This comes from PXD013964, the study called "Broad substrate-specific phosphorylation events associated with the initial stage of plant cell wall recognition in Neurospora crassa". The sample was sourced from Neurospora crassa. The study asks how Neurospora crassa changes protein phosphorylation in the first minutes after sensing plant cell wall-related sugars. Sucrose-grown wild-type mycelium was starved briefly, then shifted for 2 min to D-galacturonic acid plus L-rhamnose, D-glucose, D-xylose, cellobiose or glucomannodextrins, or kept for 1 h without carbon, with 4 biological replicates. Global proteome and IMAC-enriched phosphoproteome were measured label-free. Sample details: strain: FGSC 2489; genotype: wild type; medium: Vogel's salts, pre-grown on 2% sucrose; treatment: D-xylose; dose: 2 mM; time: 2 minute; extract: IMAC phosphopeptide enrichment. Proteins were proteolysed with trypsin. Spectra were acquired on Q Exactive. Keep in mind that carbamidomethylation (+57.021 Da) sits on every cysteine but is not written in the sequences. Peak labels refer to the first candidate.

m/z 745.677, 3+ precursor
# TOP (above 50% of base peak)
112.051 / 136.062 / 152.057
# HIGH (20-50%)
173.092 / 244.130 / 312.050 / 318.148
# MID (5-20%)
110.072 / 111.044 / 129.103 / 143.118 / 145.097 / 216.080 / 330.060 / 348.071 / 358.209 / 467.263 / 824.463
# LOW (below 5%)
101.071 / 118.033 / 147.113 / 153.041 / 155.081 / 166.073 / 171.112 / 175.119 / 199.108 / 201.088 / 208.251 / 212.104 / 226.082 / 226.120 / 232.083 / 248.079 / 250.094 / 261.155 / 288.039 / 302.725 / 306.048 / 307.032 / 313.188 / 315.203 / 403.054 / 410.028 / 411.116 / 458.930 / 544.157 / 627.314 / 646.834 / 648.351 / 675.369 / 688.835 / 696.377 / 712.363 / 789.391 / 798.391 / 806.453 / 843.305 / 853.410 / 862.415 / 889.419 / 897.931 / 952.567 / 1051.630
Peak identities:
y1-H2O	129.103
a2	145.097
y1	147.113
b2-H2O	155.081
b2	173.092
b3-H2O	226.120
b3	244.130
y2	261.155
y3	358.209
y12++	648.351
y8-H2O	806.453
y8	824.463
y16-H3PO4++	862.415
y17-H3PO4++	897.931
y9	952.567
y10	1051.630
Proposed sequence: TAAVAES[+79.9663]DDEDVKPGPSKPNK [99%]
PTMs: phosphorylation on S7
Explained intensity: 21%
Bond coverage: 9 of 20
Protein match: Replication factor C subunit 1 (NCU06767, Q7SCC0)
Protein positions: 207-227
Precursor neutral mass: 2234.009 Da
Stretches of unproven order: T1-A2, V4-D9, E10-D11, P14-K18